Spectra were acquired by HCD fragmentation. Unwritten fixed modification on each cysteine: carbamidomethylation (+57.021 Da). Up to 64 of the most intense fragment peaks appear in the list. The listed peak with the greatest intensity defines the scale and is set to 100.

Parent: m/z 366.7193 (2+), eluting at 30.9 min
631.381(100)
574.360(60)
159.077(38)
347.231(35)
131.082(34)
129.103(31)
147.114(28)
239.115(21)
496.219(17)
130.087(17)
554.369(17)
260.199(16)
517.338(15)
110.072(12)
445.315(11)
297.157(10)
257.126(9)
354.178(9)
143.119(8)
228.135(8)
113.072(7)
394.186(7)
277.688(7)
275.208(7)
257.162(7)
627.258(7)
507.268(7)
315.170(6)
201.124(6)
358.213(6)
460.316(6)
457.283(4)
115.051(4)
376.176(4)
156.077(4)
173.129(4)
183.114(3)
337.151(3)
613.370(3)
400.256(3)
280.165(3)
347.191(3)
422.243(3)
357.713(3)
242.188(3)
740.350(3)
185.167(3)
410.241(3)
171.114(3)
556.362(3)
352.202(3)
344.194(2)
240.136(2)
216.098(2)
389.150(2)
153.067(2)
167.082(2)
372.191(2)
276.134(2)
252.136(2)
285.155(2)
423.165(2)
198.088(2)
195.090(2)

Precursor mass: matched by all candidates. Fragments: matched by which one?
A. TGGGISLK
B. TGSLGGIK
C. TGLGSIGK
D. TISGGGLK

Candidate A. Matched ions (b and y): 9 for A, 5 for B, 4 for C and 3 for D.

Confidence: secure
Peak annotations: 115.051 [int(GG)], 129.103 [y1-H2O], 130.087 [y1-NH3], 131.082 [a2], 143.119 [int(GI-CO)], 147.114 [y1], 159.077 [b2], 171.114 [int(GI)], 173.129 [int(IS-CO)], 183.114 [int(IS-H2O)], 198.088 [b3-H2O], 201.124 [int(IS)], 216.098 [b3], 228.135 [int(GGI)], 242.188 [y2-H2O], 260.199 [y2], 285.155 [int(GGGI)], 315.170 [int(GGIS)], 347.231 [y3], 357.713 [precursor-H2O^2+], 460.316 [y4], 517.338 [y5], 574.360 [y6], 613.370 [y7-H2O], 631.381 [y7]